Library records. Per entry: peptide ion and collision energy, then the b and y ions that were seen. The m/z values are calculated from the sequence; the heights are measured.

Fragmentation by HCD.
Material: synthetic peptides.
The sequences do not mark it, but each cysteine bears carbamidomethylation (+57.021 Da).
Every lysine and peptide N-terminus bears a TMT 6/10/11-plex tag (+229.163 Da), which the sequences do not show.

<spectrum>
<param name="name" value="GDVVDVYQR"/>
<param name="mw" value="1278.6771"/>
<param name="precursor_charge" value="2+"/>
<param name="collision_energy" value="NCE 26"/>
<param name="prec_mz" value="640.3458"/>
<MZ>175.119 287.192 303.178 402.219 466.241 501.287 565.309 600.355 680.336 715.382 779.405 814.451 878.473 977.514 993.500 1105.573</MZ>
<I>18 2 2 22 4 6 93 6 4 100 5 23 20 15 3 12</I>
<label>"y1" "b1" "y2" "b2" "y3" "b3" "y4" "b4" "y5" "b5" "y6" "b6" "y7" "b7" "y8" "b8"</label>
</spectrum>

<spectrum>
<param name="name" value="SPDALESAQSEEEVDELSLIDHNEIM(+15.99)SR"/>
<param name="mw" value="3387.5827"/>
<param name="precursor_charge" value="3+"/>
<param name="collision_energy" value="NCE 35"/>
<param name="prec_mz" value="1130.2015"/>
<MZ>175.119 262.151 317.202 409.186 451.711 509.225 522.270 529.282 565.767 600.319 622.309 651.313 665.825 713.403 722.367 765.356 786.888 842.446 902.415 929.478 1000.515 1017.442 1128.573 1215.605 1243.610 1312.624 1330.642 1344.648 1443.726 1473.691 1572.769 1602.733 1687.796 1701.802 1816.829 1945.871</MZ>
<I>12 10 40 12 14 8 13 59 5 73 7 8 5 79 8 21 3 100 44 60 70 40 86 24 12 6 27 29 9 17 8 25 9 9 10 6</I>
<label>"y1" "y2" "b1" "y3" "y7++" "y8++" "y4" "b3" "y9++" "b4" "y10++" "y5" "y11++" "b5" "y12++" "y6" "y13++" "b6" "y7" "b7" "b8" "y8" "b9" "b10" "y10" "b22++" "y11" "b11" "y12" "b12" "y13" "b13" "y14" "b14" "b15" "b16"</label>
</spectrum>

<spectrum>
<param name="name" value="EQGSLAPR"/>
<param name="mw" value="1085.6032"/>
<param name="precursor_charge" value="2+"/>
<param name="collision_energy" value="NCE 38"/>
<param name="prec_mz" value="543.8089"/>
<MZ>175.119 272.172 343.209 359.213 456.293 487.271 600.346 631.325 728.405 744.409 815.446</MZ>
<I>51 30 9 38 4 16 16 63 42 71 100</I>
<label>"y1" "y2" "y3" "b1" "y4" "b2" "y6" "b4" "y7" "b5" "b6"</label>
</spectrum>

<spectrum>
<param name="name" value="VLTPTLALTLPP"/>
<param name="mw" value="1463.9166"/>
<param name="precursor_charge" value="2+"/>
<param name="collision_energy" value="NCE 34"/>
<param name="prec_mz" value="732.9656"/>
<MZ>116.071 213.123 329.239 442.323 543.370 741.471 854.555 925.592 1038.676 1139.724 1252.808</MZ>
<I>5 100 2 3 15 10 13 15 8 11 4</I>
<label>"y1" "y2" "b1" "b2" "b3" "b5" "b6" "b7" "b8" "b9" "b10"</label>
</spectrum>

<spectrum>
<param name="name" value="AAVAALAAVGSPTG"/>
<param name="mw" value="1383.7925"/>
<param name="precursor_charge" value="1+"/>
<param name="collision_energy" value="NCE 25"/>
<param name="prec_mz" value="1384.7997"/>
<MZ>274.140 361.172 372.244 471.313 517.262 542.350 588.299 613.387 659.336 726.471 797.508 843.457 868.545 967.614 1024.635 1111.667 1309.768</MZ>
<I>4 1 3 8 2 11 2 26 2 40 57 2 83 100 36 72 6</I>
<label>"y3" "y4" "b2" "b3" "y6" "b4" "y7" "b5" "y8" "b6" "b7" "y10" "b8" "b9" "b10" "b11" "b13"</label>
</spectrum>

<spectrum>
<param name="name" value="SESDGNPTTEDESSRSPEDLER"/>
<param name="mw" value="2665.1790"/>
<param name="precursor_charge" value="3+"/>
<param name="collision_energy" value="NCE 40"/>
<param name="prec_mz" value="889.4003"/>
<MZ>175.119 304.162 317.202 417.246 446.245 532.273 533.277 588.286 648.304 652.807 661.315 705.325 710.321 758.368 819.368 825.366 845.400 916.421 924.416 1009.948 1017.469 1067.964 1125.478 1246.541 1247.559 1362.586</MZ>
<I>100 8 19 96 29 21 13 13 62 31 5 40 9 38 91 3 30 4 8 18 5 3 10 5 5 8</I>
<label>"y1" "y2" "b1" "y3" "b2" "y4" "b3" "y10++" "b4" "y11++" "y5" "b5" "y12++" "y6" "b6" "y14++" "y7" "b7" "y16++" "y18++" "b8" "b18++" "b19++" "b21++" "b10" "b11"</label>
</spectrum>

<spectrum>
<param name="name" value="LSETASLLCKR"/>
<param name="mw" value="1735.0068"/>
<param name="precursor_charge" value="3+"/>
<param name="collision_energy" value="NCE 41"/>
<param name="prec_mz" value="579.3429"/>
<MZ>175.119 266.692 343.254 346.707 403.249 430.286 459.791 503.307 538.826 559.329 589.350 653.871 660.377 692.407 697.387 731.414 781.455 805.492 818.446 918.576 931.530 1005.608 1044.614 1076.645 1177.693 1204.645 1306.735 1393.767</MZ>
<I>79 11 55 8 9 30 8 9 15 62 38 16 60 20 88 61 51 24 100 13 36 27 16 23 22 4 8 18</I>
<label>"y1" "y2++" "b1" "y3++" "y4++" "b2" "y5++" "y6++" "y7++" "b3" "y8++" "y9++" "b4" "y3" "y10++" "b5" "b10++" "y4" "b6" "y5" "b7" "y6" "b8" "y7" "y8" "b9" "y9" "y10"</label>
</spectrum>